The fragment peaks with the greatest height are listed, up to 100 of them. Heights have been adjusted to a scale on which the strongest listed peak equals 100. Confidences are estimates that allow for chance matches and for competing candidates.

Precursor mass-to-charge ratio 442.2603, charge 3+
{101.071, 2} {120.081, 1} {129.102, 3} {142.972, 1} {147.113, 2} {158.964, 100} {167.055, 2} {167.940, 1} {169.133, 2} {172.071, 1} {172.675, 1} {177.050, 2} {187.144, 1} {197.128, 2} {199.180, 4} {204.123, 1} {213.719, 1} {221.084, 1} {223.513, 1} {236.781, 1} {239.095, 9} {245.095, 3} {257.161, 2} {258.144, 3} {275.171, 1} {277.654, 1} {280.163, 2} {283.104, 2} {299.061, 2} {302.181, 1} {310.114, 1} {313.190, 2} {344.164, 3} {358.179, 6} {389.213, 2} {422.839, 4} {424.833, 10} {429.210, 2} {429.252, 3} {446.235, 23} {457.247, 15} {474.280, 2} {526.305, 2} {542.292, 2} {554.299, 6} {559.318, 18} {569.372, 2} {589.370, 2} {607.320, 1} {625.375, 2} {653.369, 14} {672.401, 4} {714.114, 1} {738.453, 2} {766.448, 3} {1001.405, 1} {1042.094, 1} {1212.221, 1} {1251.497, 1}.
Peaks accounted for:
m/z 147.113: y1
m/z 275.171: y2
m/z 389.213: y3
m/z 446.235: y4
m/z 559.318: y5
m/z 280.163: y5++
m/z 672.401: y6
m/z 197.128: b2
m/z 344.164: b3
m/z 457.247: b4
m/z 554.299: b5
m/z 653.369: b6
m/z 766.448: b7
m/z 129.102: y1-H2O
m/z 257.161: y2-H2O
m/z 258.144: y2-NH3
m/z 429.210: y4-NH3
m/z 542.292: y5-NH3
m/z 589.370: b6-CH4SO
m/z 169.133: a2
m/z 429.252: a4
m/z 526.305: a5
m/z 625.375: a6
m/z 738.453: a7
m/z 358.179: PM[+15.9949]L internal
m/z 101.071: imm. Q
Peptide call: VPM[+15.9949]LPVLIGNQK
Confidence: near certain, 99%
Calculated monoisotopic mass: 1323.7584 Da; Precursor error: +0.5 ppm; Share of listed intensity explained: 44%; Bond coverage: 10 of 11; Organism: Nitrososphaera viennensis; Order not shown by the fragments: V1-P2

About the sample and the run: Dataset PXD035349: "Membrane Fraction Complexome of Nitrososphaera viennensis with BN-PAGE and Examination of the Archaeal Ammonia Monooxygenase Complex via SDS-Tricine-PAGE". The sample was sourced from Nitrososphaera viennensis EN76. The sample: strain: EN76; material: membrane fraction; medium: freshwater medium with ammonium chloride and pyruvate; setting: continuous bioreactor culture; extract: n-dodecyl-beta-D-maltoside solubilised membrane proteins, gel bands. Digestion was done with trypsin. The data come from Q Exactive HF. Fragments with a clear isotope pattern were recalculated as singly charged ions.